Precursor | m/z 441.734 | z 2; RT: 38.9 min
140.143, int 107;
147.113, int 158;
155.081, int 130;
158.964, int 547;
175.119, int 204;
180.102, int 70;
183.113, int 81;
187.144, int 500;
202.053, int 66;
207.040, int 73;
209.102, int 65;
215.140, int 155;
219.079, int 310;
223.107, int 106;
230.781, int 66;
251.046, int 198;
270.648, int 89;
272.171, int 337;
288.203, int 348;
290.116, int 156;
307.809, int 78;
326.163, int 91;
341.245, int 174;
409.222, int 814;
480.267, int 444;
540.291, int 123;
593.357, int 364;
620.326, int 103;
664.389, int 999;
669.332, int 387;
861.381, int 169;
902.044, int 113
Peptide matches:
* AM[+15.9949]AIAHPR (prob. 0.50)
* AM[+15.9949]ALAHPR (prob. 0.50)
I/L variants: identical fragment masses.
Measured neutral mass: 881.453 Da
Fragment assignments for the first candidate:
| m/z | ion |
|---|---|
| 155.081 | b2-CH4SO |
| 175.119 | y1 |
| 209.102 | int(AH) |
| 219.079 | b2 |
| 272.171 | y2 |
| 290.116 | b3 |
| 480.267 | y4 |
| 593.357 | y5 |
| 664.389 | y6 |

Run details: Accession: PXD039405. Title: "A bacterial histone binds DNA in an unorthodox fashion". Sample details: organism: Bdellovibrio bacteriovorus; material: cells; extract: whole cell extract; method: Q Exactive, HCD, 120 min gradient. The peptides come from proteins digested with trypsin. These are HCD spectra.